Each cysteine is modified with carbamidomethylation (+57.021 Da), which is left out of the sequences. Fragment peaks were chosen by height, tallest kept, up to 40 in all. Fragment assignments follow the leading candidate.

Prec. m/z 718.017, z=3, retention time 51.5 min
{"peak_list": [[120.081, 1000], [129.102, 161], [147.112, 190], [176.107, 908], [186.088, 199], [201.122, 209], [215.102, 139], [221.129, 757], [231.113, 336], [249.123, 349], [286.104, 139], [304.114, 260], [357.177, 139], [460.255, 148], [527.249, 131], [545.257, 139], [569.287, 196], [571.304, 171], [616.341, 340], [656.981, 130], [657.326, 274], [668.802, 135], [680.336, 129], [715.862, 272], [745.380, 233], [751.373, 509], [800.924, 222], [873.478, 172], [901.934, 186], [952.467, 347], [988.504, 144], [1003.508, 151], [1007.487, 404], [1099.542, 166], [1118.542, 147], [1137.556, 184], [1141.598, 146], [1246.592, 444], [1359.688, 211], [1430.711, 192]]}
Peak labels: 147.112 -> y1 +K | 460.255 -> y4 +QNA | 616.341 -> y6 +GV | 745.380 -> y7 +E | 873.478 -> y8 +K | 988.504 -> y9 +D | 1246.592 -> y11 +ET(+27.99) | 1359.688 -> y12 +I | 680.336 -> y12^2 | 1430.711 -> y13 +A | 715.862 -> y13^2 | 751.373 -> y14^2 +A | 800.924 -> y15^2 +V | 901.934 -> y17^2 +SD | 952.467 -> y18^2 +T | 249.123 -> b2 +FT | 129.102 -> y1-18 | 201.122 -> y2-17 | 1099.542 -> y10-18 | 231.113 -> b2-18 | 221.129 -> a2 | 186.088 -> int(NA) | 215.102 -> int(DV) | 286.104 -> int(TSD-18) | 304.114 -> int(TSD) | 357.177 -> int(DVAA) | 120.081 -> imm. F
Call: FTTSDVAAIET(+27.99)DKEGVQNAK
ID confidence: 90%
Molecular formula: C91H146N24O36
Bond coverage: 13 of 19
Source protein: Hexokinase-1 (Hk1, P17710)
Protein positions: 390-409
Species: Mus musculus

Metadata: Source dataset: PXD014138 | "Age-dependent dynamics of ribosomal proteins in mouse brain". The sample analysed here came from Mus musculus. Recorded for this sample: strain: CD-1 IGS. Cleavage enzyme: trypsin. The instrument used was Orbitrap Fusion.